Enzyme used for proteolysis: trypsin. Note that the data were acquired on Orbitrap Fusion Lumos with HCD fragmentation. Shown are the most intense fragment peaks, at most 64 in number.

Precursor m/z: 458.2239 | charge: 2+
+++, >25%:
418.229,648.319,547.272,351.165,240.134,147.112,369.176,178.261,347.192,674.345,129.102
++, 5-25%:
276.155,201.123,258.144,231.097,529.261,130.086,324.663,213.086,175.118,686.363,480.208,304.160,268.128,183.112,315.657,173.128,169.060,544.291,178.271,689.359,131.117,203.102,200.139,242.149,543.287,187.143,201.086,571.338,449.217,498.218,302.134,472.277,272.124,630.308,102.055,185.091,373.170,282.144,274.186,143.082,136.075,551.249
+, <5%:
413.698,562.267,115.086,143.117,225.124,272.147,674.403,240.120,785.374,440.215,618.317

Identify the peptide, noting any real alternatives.
1. [Gln->pyro-Glu]-QGVTEAAEK, probability 0.99

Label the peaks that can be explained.
147.112: y1, 276.155: y2, 347.192: y3, 418.229: y4, 547.272: y5, 648.319: y6, 324.663: y6 2+, 169.060: b2, 268.128: b3, 369.176: b4, 498.218: b5, 129.102: y1-H2O, 130.086: y1-NH3, 258.144: y2-H2O, 529.261: y5-H2O, 630.308: y6-H2O, 315.657: y6-H2O 2+, 351.165: b4-H2O, 480.208: b5-H2O, 551.249: b6-H2O, 240.134: a3, 449.217: parent-H2O 2+, 115.086: int(AA-CO), 143.082: int(AA), 173.128: int(VT-CO), 183.112: int(VT-H2O), 201.086: int(EA), 201.123: int(VT), 203.102: int(TE-CO), 213.086: int(TE-H2O), 231.097: int(TE), 272.124: int(EAA), 302.134: int(TEA), 373.170: int(TEAA), 102.055: immonium E

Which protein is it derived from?
Gamma-synuclein (A0A8I5R1R9, Papio anubis), residues 141 to 149 (other genes whose proteins hold it: 3).

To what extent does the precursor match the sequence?
The calculated m/z is 458.2245, so the error is -1.4 ppm.

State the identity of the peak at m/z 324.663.
Ion y6 2+ is the peak at m/z 324.663: the last 6 residues (TEAAEK), charge 2+.

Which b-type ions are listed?
b2, b3, b4 and b5.